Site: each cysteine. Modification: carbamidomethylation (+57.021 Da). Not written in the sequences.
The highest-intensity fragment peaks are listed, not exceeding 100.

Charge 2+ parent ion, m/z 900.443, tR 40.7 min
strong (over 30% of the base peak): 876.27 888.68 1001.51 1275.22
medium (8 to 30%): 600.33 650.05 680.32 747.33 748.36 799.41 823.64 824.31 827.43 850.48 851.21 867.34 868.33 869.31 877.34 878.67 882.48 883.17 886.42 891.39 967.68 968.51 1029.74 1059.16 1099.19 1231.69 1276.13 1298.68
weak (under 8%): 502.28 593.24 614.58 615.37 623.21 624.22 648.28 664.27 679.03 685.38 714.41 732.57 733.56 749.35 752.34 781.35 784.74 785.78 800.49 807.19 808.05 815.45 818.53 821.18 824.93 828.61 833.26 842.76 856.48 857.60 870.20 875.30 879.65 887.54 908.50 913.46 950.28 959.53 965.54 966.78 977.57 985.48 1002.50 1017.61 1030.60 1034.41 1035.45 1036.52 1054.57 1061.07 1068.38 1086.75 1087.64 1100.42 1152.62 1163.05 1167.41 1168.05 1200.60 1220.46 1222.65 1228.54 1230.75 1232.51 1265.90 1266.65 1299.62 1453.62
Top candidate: LTDGDPTVGETNPRSIQ
Assignment confidence: 0.99
Molecular formula: C74H122N22O30
Monoisotopic mass: 1798.8697 Da
Bonds covered: 7 of 16
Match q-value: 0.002
Protein match: Inter-alpha-trypsin inhibitor heavy chain H4 (ITIH4, Q14624)
Protein's organism: Homo sapiens
Observed mass: 1798.871 Da
Fragment assignments:
| m/z | ion |
|---|---|
| 502.28 | b(5) |
| 600.33 | y(5) |
| 650.05 | y(12)++ |
| 714.41 | y(6) |
| 781.35 | b(8)-H2O |
| 799.41 | b(8) |
| 800.49 | b(8) isotope |
| 815.45 | y(7) |
| 827.43 | b(16)++ |
| 856.48 | b(9) |
| 891.39 | precursor-H2O++ |
| 985.48 | b(10) |
| 1001.51 | y(9) |
| 1002.50 | y(9) isotope |
| 1200.60 | b(12) |
| 1298.68 | y(12) |
| 1299.62 | y(12) isotope |

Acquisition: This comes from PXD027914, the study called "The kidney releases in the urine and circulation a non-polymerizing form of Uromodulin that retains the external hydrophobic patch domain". Organism(s): Homo sapiens. Sample conditions: method: Orbitrap Fusion Lumos, chymotrypsin digest, CID. Protease for the digest: chymotrypsin. MS2 fragmentation method: CID. Expect fragment mass errors of up to 0.5 m/z.